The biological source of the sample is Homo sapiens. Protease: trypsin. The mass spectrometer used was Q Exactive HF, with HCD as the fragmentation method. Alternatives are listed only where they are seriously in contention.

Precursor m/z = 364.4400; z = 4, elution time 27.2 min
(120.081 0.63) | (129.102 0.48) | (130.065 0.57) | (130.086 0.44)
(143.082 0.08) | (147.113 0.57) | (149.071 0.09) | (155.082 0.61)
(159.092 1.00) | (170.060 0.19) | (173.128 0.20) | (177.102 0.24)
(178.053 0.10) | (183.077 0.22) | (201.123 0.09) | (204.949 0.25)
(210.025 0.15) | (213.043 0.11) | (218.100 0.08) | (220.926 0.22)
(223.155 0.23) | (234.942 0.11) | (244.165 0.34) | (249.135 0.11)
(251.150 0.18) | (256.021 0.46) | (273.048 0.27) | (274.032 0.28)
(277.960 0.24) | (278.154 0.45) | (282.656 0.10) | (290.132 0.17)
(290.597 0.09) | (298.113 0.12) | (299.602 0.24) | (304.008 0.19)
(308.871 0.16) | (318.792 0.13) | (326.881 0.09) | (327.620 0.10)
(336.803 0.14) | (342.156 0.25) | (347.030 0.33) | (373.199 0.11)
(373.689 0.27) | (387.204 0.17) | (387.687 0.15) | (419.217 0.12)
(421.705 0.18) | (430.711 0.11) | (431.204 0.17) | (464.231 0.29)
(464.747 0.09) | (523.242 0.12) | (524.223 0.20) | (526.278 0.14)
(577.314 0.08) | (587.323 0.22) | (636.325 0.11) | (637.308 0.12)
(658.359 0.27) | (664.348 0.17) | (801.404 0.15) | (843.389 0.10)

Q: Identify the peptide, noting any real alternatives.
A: QAGFHIHSLWMK (very strong)

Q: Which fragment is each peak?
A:
imm(F)	120.081
y1-H2O	129.102
y1-NH3	130.086
y1	147.113
imm(W)	159.092
b2-NH3	183.077
y2	278.154
int. GFH	342.156
int. SLW	387.204
b7-NH3^2	387.687
y10^3	419.217
b8-H2O^2	430.711
b8-NH3^2	431.204
y3	464.231
b5-H2O	523.242
b5-NH3	524.223
y8^2	526.278
y4	577.314
b6-H2O	636.325
b6-NH3	637.308
y5	664.348
y6	801.404

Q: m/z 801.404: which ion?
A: Assignment for m/z 801.404: y6, i.e. the last 6 residues (HSLWMK), charge 1+.

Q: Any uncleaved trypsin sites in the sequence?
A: The peptide contains none.